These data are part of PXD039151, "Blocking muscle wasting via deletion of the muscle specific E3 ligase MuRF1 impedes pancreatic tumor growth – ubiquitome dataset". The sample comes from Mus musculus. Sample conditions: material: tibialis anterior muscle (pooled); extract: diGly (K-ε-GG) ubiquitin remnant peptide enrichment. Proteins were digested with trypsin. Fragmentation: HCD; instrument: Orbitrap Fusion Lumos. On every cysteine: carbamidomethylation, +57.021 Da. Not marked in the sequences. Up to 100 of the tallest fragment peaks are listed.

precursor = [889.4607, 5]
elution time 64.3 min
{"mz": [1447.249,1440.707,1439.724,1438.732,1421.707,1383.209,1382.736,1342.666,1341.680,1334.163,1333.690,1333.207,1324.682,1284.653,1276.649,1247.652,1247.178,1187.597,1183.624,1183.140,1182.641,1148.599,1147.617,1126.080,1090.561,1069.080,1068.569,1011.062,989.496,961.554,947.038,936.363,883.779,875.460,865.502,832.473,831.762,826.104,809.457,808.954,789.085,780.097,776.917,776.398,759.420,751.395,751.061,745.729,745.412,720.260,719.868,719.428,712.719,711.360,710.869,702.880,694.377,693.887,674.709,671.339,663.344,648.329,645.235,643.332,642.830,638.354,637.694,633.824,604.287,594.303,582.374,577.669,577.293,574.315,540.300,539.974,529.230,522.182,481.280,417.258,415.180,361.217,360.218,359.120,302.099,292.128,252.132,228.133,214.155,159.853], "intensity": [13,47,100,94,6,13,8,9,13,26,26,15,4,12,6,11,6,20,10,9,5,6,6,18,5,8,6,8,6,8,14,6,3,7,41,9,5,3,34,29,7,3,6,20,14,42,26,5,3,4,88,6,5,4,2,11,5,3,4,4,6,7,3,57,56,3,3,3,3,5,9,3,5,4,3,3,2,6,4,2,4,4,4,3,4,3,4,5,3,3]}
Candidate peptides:
1. RLQAIHLEGEKEIVIYQDDLEGDVQIPGPPTNVQASEVSR (99%)
Modified residues: none; Formula: C193H312N54O66; Cleavages seen: 26 of 39; Residues whose order the peaks leave open: R1-I5, L7-E8, G9-E10, G22-I26, S36-E37, V38-R40
Assignments: 228.13 (int(VQ)), 252.13 (int(PGP)), 292.13 (int(YQ)), 302.10 (int(EGD)), 359.12 (int(QDD)), 360.22 (b6++), 361.22 (y3+), 415.18 (int(DLEG)), 481.28 (b8++), 522.18 (int(YQDD)), 574.32 (b10++), 577.29 (y5+), 582.37 (b5+), 594.30 (y11++), 633.82 (y12-H2O++), 638.35 (b11++), 642.83 (y12++), 643.33 (y12++ isotope), 648.33 (y6+), 671.34 (y13++), 693.89 (b12-H2O++), 694.38 (b12-NH3++), 702.88 (b12++), 710.87 (y14-H2O++), 711.36 (y14-NH3++), 712.72 (b18+++), 719.43 (b6+), 719.87 (y14++), 751.06 (b19+++), 751.40 (b19+++ isotope), 759.42 (b13++), 776.40 (y7+), 808.95 (b14++), 809.46 (b14++ isotope), 831.76 (b21+++), 865.50 (b15++), 875.46 (y8+), 947.04 (b16++), 961.55 (b8+), 989.50 (y9+), 1011.06 (b17++), 1068.57 (b18++), 1069.08 (b18++ isotope), 1090.56 (y10+), 1126.08 (b19++), 1147.62 (b10+), 1182.64 (b20++), 1183.14 (b20++ isotope), 1187.60 (y11+), 1284.65 (y12+), 1324.68 (b23-NH3++), 1341.68 (y13+), 1421.71 (y14-NH3+), 1438.73 (y14+), 1439.72 (y14+ isotope)